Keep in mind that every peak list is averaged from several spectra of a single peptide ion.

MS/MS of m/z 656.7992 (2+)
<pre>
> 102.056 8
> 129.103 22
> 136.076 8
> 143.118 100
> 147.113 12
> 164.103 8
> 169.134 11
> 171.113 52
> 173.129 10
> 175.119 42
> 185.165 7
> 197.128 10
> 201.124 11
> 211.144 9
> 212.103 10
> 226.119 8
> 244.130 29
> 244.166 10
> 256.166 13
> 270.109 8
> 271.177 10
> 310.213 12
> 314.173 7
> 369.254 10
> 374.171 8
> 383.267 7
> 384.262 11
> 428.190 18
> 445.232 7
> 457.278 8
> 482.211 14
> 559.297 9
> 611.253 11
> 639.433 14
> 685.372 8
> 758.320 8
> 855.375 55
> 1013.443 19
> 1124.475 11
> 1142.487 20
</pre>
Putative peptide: AVEGTPFEC(+119.00)LK (very high)
Calculated mass: 1311.5839 Da; Explained intensity: 55%; Backbone bonds with an ion: 7 of 10; Protein: Large ribosomal subunit protein uL10 (rplJ, P0A7J3); Residues: 63-73; Organism: Escherichia coli; Order taken from the database: A1-V2, G4-T5, C9-L10
Identified fragments: y1 147.113 | y3 482.211 | y4 611.253 | y5 758.320 | y6 855.375 | y6^2 428.190 | y8 1013.443 | y9 1142.487 | b2 171.113 | y1-18 129.103 | y9-18 1124.475 | a2 143.118 | internal PFE 374.171 | Imm-E 102.056

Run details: Derived from Escherichia coli. Ion dissociation was performed by HCD.